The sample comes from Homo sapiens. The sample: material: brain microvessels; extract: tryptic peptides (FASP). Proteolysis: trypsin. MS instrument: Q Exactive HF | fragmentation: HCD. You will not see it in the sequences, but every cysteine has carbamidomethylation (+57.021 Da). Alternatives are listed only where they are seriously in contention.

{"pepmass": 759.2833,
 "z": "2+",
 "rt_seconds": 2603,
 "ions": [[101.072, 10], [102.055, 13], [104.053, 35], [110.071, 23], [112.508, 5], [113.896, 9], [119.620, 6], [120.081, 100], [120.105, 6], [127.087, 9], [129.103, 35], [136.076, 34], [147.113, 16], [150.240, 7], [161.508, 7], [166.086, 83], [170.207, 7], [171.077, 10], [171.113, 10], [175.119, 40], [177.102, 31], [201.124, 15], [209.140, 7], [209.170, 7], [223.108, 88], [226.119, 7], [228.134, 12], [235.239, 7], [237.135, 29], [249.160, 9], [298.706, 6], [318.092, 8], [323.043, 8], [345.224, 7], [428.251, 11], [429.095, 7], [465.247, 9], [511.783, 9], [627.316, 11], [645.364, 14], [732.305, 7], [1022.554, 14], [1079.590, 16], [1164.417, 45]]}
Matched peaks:
y1: 166.09
y2: 223.11
b6: 732.31
b10: 1164.42
internal SDD: 318.09
imm. E: 102.06
imm. M: 104.05
imm. F: 120.08
Ranked matches:
1. KEESEESDDDMGF [85%]
Mods: none
Molecular formula: C60H88N14O30S
Monoisotopic mass: 1516.5511 Da
Mass error: +0.6 ppm
Termini: one end was not made by the enzyme
Order not fixed by the main ion series: K1-E6, S7-D10